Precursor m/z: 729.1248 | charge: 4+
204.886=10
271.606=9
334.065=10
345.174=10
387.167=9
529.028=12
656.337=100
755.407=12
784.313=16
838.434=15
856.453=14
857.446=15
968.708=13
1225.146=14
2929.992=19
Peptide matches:
1. RLAAEDVTFIGPDTHAIQAMGDKIESK | 0.60
Annotation:
- 345.174: y3-H2O
- 656.337: b6
- 755.407: b7
- 838.434: b8-H2O
- 856.453: b8

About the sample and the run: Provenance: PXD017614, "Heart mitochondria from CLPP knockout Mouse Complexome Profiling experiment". Biological source: Mus musculus. Experimental condition: material: heart mitochondria; extract: digitonin, BN-PAGE gel slices. Peptides were produced with trypsin as the protease. Instrument | Q Exactive. Multiply charged fragments may be listed at their singly charged m/z, since the data were charge-deconvoluted.